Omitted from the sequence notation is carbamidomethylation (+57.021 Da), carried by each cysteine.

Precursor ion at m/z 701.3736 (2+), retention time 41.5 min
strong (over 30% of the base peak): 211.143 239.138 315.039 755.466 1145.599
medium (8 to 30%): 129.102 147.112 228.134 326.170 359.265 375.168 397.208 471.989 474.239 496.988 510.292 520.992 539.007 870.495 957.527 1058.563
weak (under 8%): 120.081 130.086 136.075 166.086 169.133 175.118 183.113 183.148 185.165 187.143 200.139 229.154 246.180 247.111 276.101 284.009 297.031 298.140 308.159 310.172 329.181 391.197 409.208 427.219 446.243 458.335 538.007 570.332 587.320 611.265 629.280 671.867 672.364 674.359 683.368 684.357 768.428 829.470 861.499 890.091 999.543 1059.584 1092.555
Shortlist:
1) [Acetyl]-TISTSDPAEVLVK (almost certain)
PTMs: acetylation on the N-terminus
Formula: C61H104N14O23
Calculated monoisotopic mass: 1400.7399 Da
Precursor mass error: -5.2 ppm
Intensity explained: 43%
Bonds covered: 9 of 12
Source protein: Protein LYRIC (MTDH, Q86UE4)
Location: 492-504
Organism: Homo sapiens
Ions assigned: y1 147.11, y2 246.18, y3 359.27, y4 458.34, y7 755.47, y8 870.50, y9 957.53, y10 1058.56, y11 1145.60, y1-H2O 129.10, y1-NH3 130.09, b2-H2O 239.14, b3-H2O 326.17, b4-H2O 427.22, b6-H2O 629.28, a2 229.15, internal PAE 298.14, internal PAEV 397.21, internal PAEVL 510.29

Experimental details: Organism of origin: Homo sapiens. Protease for the digest: trypsin. The data were collected using HCD fragmentation.